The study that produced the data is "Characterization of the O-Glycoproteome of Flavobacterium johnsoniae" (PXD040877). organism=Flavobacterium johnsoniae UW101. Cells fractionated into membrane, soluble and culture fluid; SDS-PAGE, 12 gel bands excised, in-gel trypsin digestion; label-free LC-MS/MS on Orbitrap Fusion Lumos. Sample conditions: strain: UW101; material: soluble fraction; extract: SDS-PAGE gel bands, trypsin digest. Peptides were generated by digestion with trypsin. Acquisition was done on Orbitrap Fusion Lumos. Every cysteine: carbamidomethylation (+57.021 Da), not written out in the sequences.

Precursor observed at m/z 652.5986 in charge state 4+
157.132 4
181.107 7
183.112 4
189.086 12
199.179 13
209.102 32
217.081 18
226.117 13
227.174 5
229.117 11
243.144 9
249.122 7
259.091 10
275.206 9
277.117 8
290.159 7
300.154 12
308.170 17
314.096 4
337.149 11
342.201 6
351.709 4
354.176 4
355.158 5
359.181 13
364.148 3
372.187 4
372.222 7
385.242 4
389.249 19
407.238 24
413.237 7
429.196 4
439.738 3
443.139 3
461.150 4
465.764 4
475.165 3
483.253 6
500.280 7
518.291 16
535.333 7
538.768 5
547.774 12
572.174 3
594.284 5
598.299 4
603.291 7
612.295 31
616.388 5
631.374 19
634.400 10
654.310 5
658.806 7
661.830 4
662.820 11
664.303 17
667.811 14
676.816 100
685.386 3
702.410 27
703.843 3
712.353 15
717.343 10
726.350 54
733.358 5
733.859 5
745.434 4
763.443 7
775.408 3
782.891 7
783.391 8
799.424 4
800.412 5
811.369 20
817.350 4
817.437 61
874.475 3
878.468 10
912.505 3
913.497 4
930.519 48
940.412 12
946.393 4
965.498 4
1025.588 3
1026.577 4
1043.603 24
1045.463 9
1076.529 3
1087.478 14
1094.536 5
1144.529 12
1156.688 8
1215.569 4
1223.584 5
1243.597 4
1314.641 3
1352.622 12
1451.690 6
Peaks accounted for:
275.21,y2
389.25,y3
518.29,y4
631.37,y5
702.41,y6
351.71,y6++
817.44,y7
930.52,y8
465.76,y8++
1043.60,y9
1156.69,y10
209.10,b2
308.17,b3
407.24,b4
535.33,b5
634.40,b6
763.44,b7
878.47,b8
439.74,b8++
965.50,b9
483.25,b9++
1094.54,b10
547.77,b10++
1223.58,b11
612.30,b11++
1352.62,b12
676.82,b12++
1451.69,b13
726.35,b13++
782.89,b14++
372.22,y3-NH3
500.28,y4-H2O
685.39,y6-NH3
799.42,y7-H2O
800.41,y7-NH3
912.51,y8-H2O
913.50,y8-NH3
1025.59,y9-H2O
1026.58,y9-NH3
290.16,b3-H2O
616.39,b6-H2O
745.43,b7-H2O
1076.53,b10-H2O
538.77,b10-H2O++
603.29,b11-H2O++
667.81,b12-H2O++
717.34,b13-H2O++
181.11,a2
189.09,int. SE-CO
199.18,int. IL-CO
217.08,int. SE
227.17,int. IL
229.12,int. VE
243.14,int. NK
259.09,int. EE
300.15,int. LDA
342.20,int. EVI
354.18,int. ENK-H2O
372.19,int. ENK
413.24,int. LLDA
429.20,int. DAIE
461.15,int. EDSE
475.17,int. SEEE
783.39,b14++ iso1
Interpretation: HAVVKVEDSEEEVILLDAIENKK
Conf.: 0.99
Modified residues: none
Elemental formula: C114H191N29O40
Explained intensity: 76%
Bond coverage: 20 of 22
Protein match: oxoglutarate dehydrogenase (succinyl-transferring) (kgd, A5FKI2)
Protein's organism: Flavobacterium johnsoniae
Observed mass: 2606.365 Da